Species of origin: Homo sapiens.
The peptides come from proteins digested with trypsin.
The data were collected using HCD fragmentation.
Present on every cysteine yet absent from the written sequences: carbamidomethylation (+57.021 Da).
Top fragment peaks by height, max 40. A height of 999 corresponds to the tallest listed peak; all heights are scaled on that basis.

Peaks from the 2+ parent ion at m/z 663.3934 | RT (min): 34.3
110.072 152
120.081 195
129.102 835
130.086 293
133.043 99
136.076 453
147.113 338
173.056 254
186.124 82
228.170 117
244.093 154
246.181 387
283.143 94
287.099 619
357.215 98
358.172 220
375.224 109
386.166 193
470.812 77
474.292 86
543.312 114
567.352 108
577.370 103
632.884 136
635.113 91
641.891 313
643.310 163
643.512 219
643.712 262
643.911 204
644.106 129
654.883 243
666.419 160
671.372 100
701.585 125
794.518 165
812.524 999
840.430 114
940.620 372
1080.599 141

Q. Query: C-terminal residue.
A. Residue: lysine (K).

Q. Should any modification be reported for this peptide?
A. Yes, the following: carbamylation on the N-terminus.

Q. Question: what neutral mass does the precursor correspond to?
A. (m/z − 1.00728) × 2 = 1324.772 Da.

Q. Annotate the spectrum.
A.
129.102: y1-H2O
130.086: y1-NH3
147.113: y1
173.056: b1
228.170: y2-H2O
246.181: y2
287.099: b2
357.215: y3-H2O
358.172: a3
375.224: y3
386.166: b3
470.812: y8++
474.292: y4
567.352: internal PIKVE
577.370: y10++
654.883: parent-NH3++
666.419: internal PIKVEV
794.518: y7-H2O
812.524: y7
940.620: y8
1080.599: b9

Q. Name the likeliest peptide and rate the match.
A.
1. [+43.0058]-ENVKPIKVEVK (high, 99%)